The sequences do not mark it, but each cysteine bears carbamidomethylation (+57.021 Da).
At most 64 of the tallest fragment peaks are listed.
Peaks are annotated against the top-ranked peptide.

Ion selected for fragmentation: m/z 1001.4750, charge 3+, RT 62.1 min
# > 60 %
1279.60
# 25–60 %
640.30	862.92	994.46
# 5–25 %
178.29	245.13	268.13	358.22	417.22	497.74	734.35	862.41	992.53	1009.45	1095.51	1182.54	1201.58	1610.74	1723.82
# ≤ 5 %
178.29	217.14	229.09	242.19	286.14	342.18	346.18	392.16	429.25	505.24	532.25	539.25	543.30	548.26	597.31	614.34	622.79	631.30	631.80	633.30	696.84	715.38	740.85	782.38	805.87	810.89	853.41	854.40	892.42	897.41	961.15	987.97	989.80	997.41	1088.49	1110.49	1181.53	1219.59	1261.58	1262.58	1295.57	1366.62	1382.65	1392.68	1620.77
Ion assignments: y3 +NGR 346.18; y4 +A 417.22; y5 +D 532.25; y6 +T 633.30; y7 +T 734.35; y8 +Y 897.41; y9 +P 994.46; y9++ 497.74; y10 +T 1095.51; y10++ 548.26; y11 +S 1182.54; y12 +P 1279.60; y12++ 640.30; y13 +L 1392.68; y13++ 696.84; y15++ +GN 782.38; y16 +G 1620.77; y16++ 810.89; y17++ +Y 892.42; b2 +ML 245.13; b3 +I 358.22; b4 +A 429.25; b5 +N 543.30; b6 +A 614.34; b7 +T 715.38; b12 1219.59; b13 +Y 1382.65; b16 +GGN 1610.74; b17 +L 1723.82; y10-H2O++ 539.25; y12-H2O 1261.58; y12-H2O++ 631.30; b6-NH3 597.31; b11-H2O 1088.49; b12-H2O 1201.58; a2 217.14; internal-GGN 229.09; internal-PST-H2O 268.13; internal-PST 286.14; internal-GGNL 342.18; internal-YGGN 392.16; y12-H2O++ 13C 631.80; y12-H2O 13C 1262.58
Likeliest peptide: MLIANATGCSSIYGGNLPSTPYTTDANGR
Probability: 0.99
Alternative assignments: none
Mass error: +4.1 ppm
Intensity explained: 72%
Cleavages seen: 20 of 28
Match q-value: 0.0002
Protein's organism: Escherichia coli

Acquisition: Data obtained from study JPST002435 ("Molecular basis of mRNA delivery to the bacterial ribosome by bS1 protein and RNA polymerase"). Sample species: Escherichia coli. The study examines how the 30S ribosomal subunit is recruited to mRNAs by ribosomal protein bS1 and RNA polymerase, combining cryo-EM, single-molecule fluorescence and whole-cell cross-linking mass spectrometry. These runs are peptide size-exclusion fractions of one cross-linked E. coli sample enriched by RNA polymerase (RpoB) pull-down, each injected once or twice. Sample conditions: fraction: peptide SEC fraction 7. The sample was digested using trypsin. The spectra come from Orbitrap Fusion Lumos, and fragmentation was by HCD.